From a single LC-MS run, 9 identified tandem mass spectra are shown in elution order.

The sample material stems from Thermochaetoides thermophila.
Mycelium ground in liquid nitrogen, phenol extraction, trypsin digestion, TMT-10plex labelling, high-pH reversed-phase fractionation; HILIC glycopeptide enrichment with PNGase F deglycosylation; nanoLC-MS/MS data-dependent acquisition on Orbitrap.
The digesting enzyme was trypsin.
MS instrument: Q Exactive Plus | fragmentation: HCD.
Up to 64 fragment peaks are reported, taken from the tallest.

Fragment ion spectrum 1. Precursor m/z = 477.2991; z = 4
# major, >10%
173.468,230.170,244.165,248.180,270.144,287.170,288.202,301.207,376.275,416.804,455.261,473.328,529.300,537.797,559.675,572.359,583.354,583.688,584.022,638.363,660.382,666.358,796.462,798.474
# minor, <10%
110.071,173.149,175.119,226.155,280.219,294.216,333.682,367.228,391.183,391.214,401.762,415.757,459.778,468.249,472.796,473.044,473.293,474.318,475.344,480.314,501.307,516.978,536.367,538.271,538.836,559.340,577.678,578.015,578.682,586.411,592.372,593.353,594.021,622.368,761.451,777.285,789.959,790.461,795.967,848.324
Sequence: (+229.16)-K(+229.16)NEEDVK(+229.16)K(+229.16) (confidence 0.90)
Fragment annotation: 376.275 (y1); 230.170 (cleaved tag); 416.804 (y3^2); 537.797 (b5^2); 660.382 (y7^2); 473.044 (precursor-17^4); 474.318 (y4^2); 473.293 (precursor-17^4 M+1); 538.836 (y5^2); 415.757 (b3^2); 472.796 (precursor-18^4); 294.216 (b1^2)

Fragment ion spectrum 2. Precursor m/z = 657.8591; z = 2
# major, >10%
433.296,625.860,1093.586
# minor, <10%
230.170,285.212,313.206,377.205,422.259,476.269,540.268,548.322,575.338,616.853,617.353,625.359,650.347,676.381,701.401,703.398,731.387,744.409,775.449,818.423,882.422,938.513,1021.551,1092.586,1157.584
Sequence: (+229.16)-M(+15.99)YVQDGK(+229.16) (confidence 0.90)
Fragment annotation: 625.860 (precursor-64^2); 433.296 (y2); 818.423 (b5-64); 230.170 (cleaved tag); 676.381 (y4); 938.513 (y6); 775.449 (y5); 548.322 (y3); 575.338 (b3-64); 476.269 (b2-64); 882.422 (b5); 377.205 (b1); 703.398 (b4-64); 540.268 (b2)

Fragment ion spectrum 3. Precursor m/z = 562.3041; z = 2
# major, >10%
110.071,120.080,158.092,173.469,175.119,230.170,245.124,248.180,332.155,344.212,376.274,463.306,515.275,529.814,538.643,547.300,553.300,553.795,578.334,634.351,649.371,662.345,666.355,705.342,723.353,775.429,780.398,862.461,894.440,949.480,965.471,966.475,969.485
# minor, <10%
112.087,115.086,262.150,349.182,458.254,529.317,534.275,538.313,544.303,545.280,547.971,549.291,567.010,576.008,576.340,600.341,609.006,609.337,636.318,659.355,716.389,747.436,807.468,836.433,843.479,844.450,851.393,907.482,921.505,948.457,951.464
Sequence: (+229.16)-NNGFISSR (confidence 0.99)
Fragment annotation: 662.345 (b4); 553.795 (precursor-17^2); 230.170 (cleaved tag); 175.119 (y1); 553.300 (precursor-18^2); 775.429 (b5); 515.275 (b3); 862.461 (b6); 780.398 (y7); 158.092 (y1-17); 344.212 (b1); 634.351 (a4); 332.155 (y3-17); 245.124 (y2-17); 666.355 (y6); 120.080 (imm F); 747.436 (a5); 112.087 (imm R-17); 262.150 (y2); 458.254 (b2); 844.450 (b6-18); 349.182 (y3); 609.337 (y5)
Probable co-eluting peptide: (+229.16)-M(+15.99)ATSSLAQADSK(+229.16), 3+, precursor 561.97. Ions: 376.274 (y1); 463.306 (y2); 549.291 (b3); 578.334 (y3); 636.318 (b4); 649.371 (y4); 723.353 (b5); 836.433 (b6)

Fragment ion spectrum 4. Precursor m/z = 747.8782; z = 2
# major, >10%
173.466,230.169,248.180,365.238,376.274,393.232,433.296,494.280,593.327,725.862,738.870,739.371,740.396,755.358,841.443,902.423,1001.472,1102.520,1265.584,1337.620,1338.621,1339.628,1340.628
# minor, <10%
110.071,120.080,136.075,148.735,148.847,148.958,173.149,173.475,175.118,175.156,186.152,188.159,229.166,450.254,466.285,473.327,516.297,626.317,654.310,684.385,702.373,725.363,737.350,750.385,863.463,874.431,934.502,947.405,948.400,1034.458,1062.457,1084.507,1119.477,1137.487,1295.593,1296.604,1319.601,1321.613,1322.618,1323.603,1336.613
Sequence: (+229.16)-YTC(+57.02)TFC(+57.02)GK(+229.16) (confidence 0.99)
Fragment annotation: 230.169 (cleaved tag); 1102.520 (y7); 393.232 (b1); 1001.472 (y6); 593.327 (y3); 740.396 (y4); 433.296 (y2); 841.443 (y5); 365.238 (a1); 739.371 (precursor-18^2 M+1); 494.280 (b2); 738.870 (precursor-18^2); 376.274 (y1); 755.358 (b4); 902.423 (b5); 1062.457 (b6); 654.310 (b3); 874.431 (a5); 1034.458 (a6); 626.317 (a3); 1119.477 (b7); 466.285 (a2); 1084.507 (y7-18); 136.075 (imm Y); 120.080 (imm F); 737.350 (b4-18)

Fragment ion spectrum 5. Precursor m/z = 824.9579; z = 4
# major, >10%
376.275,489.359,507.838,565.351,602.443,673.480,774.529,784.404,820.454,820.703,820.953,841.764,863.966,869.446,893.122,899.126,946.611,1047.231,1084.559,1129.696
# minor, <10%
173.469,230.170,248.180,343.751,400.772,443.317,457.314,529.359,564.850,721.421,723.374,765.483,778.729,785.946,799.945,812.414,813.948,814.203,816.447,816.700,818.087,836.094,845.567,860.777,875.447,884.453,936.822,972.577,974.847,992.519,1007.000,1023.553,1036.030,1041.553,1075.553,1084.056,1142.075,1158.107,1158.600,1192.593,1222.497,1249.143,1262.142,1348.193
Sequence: (+229.16)-K(+229.16)VNLTDPSGAEHREENDTATAILK(+229.16) (confidence 0.99)
Fragment annotation: 565.351 (b6^2); 1084.559 (y18^2); 820.703 (precursor-17^4); 489.359 (y2); 820.953 (precursor-17^4 M+1); 376.275 (y1); 784.404 (b17^3); 863.966 (y13^2); 820.454 (precursor-18^4); 1129.696 (b6); 602.443 (y3); 673.480 (y4); 946.611 (y7); 899.126 (b21^3); 841.764 (b19^3); 507.838 (b5^2); 774.529 (y5); 875.447 (b20^3); 230.170 (cleaved tag); 785.946 (b11^2); 457.314 (b4^2); 400.772 (b3^2); 818.087 (b18^3); 1142.075 (y19^2); 1192.593 (y20^2); 1075.553 (y18-18^2); 1036.030 (y17^2); 845.567 (y6); 992.519 (y16^2); 936.822 (b22^3); 343.751 (b2^2); 1348.193 (b21^2); 721.421 (b10^2); 1249.143 (y21^2); 723.374 (y18^3); 1262.142 (b19^2)

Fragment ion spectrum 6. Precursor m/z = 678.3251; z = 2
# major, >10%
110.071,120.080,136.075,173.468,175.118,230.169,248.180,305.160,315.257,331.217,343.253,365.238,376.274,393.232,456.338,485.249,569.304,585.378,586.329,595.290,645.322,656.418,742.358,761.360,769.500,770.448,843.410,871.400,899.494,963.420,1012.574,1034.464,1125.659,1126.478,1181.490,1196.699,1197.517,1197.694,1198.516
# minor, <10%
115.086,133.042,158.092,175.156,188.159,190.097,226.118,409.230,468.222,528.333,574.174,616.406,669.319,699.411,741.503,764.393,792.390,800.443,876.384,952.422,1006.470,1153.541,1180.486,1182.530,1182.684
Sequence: (+229.16)-YSDFEYFR (confidence 0.99)
Fragment annotation: 230.169 (cleaved tag); 871.400 (b5); 175.118 (y1); 595.290 (b3); 761.360 (y5); 120.080 (imm F); 136.075 (imm Y); 1034.464 (b6); 485.249 (y3); 742.358 (b4); 963.420 (y7); 305.160 (y2-17); 365.238 (a1); 843.410 (a5); 393.232 (b1); 1006.470 (a6); 158.092 (y1-17); 669.319 (precursor-18^2); 468.222 (y3-17); 876.384 (y6)
Probable co-eluting peptide: (+229.16)-LLEAIPQSVR, 2+, precursor 677.92. Ions: 456.338 (b2); 585.378 (b3); 586.329 (y5); 656.418 (b4); 699.411 (y6); 769.500 (b5); 770.448 (y7); 899.494 (y8); 1012.574 (y9)

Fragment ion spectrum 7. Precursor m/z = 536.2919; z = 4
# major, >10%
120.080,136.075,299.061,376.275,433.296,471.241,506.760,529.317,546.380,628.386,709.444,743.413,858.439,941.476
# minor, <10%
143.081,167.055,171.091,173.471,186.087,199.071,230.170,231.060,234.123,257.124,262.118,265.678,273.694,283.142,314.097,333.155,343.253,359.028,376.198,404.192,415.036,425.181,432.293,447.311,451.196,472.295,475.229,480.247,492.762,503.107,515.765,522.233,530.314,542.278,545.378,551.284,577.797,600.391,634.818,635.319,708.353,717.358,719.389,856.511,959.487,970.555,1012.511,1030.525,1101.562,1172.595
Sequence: (+229.16)-IEGVDDTAAANFYLGK(+229.16) (confidence 0.99)
Fragment annotation: 433.296 (y2); 546.380 (y3); 136.075 (imm Y); 529.317 (b3); 628.386 (b4); 858.439 (b6); 709.444 (y4); 743.413 (b5); 120.080 (imm F); 941.476 (b7-18); 376.275 (y1); 472.295 (b2); 230.170 (cleaved tag); 600.391 (a4); 1030.525 (b8); 257.124 (AAN internal); 856.511 (y5); 343.253 (b1); 959.487 (b7); 231.060 (DD internal); 186.087 (AN internal); 234.123 (NF-28 internal); 143.081 (AA internal); 333.155 (ANF internal); 1101.562 (b9); 273.694 (y3^2); 404.192 (AANF internal); 970.555 (y6); 262.118 (NF internal); 1012.511 (b8-18); 425.181 (NFY internal); 1172.595 (b10)

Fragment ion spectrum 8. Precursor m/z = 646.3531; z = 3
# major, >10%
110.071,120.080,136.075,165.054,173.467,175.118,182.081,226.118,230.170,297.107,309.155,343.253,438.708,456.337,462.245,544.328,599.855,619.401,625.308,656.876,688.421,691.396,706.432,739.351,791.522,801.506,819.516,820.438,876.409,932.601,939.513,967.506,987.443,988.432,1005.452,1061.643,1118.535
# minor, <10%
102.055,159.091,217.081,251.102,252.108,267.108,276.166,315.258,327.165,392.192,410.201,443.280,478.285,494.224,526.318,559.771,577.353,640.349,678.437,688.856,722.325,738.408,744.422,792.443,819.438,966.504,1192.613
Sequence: (+229.16)-ILYSLIEHNYWTR (confidence 0.99)
Fragment annotation: 706.432 (b4); 819.516 (b5); 739.351 (y5); 876.409 (y6); 1005.452 (y7); 110.071 (imm H); 625.308 (y4); 688.421 (b4-18); 1061.643 (b7); 619.401 (b3); 136.075 (imm Y); 932.601 (b6); 456.337 (b2); 438.708 (y6^2); 801.506 (b5-18); 1118.535 (y8); 656.876 (b9^2); 175.118 (y1); 462.245 (y3); 343.253 (b1); 791.522 (a5); 230.170 (cleaved tag); 599.855 (b8^2); 987.443 (y7-18); 988.432 (y7-17); 722.325 (y5-17); 494.224 (y7-18^2); 251.102 (YS internal); 252.108 (HN internal); 559.771 (y8^2); 640.349 (precursor-18^3); 276.166 (y2); 267.108 (EH internal); 315.258 (a1); 738.408 (b10^2); 678.437 (a4); 159.091 (imm W); 102.055 (imm E)

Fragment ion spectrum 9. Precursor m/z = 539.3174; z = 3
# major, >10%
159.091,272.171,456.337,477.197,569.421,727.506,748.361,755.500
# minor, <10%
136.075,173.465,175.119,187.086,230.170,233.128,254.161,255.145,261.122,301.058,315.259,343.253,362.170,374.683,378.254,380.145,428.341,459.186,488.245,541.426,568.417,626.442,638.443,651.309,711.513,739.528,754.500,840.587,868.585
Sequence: (+229.16)-LILWIPYTDPR (confidence 0.99)
Fragment annotation: 272.171 (y2); 569.421 (b3); 755.500 (b4); 748.361 (y6); 456.337 (b2); 159.091 (imm W); 477.197 (PYTD internal); 727.506 (a4); 233.128 (PY-28 internal); 868.585 (b5); 175.119 (y1); 343.253 (b1); 261.122 (PY internal); 651.309 (y5); 255.145 (y2-17); 488.245 (y4); 541.426 (a3); 428.341 (a2); 374.683 (y6^2); 230.170 (cleaved tag); 315.259 (a1); 254.161 (y2-18); 362.170 (PYT internal); 380.145 (YTD internal); 840.587 (a5); 136.075 (imm Y)